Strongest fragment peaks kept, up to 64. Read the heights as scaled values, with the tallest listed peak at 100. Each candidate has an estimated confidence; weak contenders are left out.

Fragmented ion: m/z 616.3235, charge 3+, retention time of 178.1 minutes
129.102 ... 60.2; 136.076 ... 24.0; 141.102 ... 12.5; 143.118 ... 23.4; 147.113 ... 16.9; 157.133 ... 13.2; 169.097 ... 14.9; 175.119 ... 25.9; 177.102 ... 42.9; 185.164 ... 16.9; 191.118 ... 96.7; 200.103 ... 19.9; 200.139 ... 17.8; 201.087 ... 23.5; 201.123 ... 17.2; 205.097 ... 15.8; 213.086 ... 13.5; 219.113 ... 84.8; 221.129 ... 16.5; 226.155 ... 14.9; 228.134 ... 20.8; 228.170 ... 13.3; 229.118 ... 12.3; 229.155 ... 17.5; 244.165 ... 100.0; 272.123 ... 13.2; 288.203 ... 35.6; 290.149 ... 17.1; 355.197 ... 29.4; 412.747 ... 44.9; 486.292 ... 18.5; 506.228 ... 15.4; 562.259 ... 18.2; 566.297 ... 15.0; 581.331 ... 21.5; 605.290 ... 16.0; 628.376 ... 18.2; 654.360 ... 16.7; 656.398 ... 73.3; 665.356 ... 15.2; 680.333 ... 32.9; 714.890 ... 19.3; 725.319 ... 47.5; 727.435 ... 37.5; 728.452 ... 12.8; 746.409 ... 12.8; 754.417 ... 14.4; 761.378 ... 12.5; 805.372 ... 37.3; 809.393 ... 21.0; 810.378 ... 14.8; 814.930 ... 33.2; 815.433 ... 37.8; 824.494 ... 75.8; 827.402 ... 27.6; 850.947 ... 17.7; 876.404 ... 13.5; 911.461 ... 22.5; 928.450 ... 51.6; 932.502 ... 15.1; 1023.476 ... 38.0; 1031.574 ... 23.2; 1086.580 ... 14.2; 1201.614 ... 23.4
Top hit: FAAEVKDFDPAGLIEPK - confident
Formula: C86H131N19O26 | Calculated monoisotopic mass: 1845.9513 Da | Mass error: -1.4 ppm | Precursor neutral mass: 1845.949 Da | Order not fixed by the main ion series: F1-A2, F8-D9, G12-L13, I14-E15
Matched peaks: 244.165 [y2+], 191.118 [a2+], 219.113 [b2+], 824.494 [y8+], 656.398 [y6+], 129.102 [y1-H2O+], 412.747 [y8++], 1023.476 [b9+], 815.433 [y15++ M+1], 727.435 [y7+], 814.930 [y15++], 355.197 [y3-H2O+], 201.087 [int AE], 1201.614 [y11+], 581.331 [int PAGLIE], 714.890 [y13++], 486.292 [y4+], 201.123 [int EV-CO], 290.149 [b3+], 147.113 [y1+], 506.228 [int KDFD], 665.356 [y12++], 226.155 [y2-H2O+], 169.097 [int PA], 1086.580 [y10+], 213.086 [int DP], 228.170 [int VK], 272.123 [int AAE], 761.378 [b7+], 141.102 [int PA-CO], 229.118 [int EV]

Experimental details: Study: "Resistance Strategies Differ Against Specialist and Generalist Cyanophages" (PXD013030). Experimental condition: organism: Synechococcus; treatment: cyanophage infection. Proteolysis was carried out with trypsin. Instrument: Q Exactive, HCD.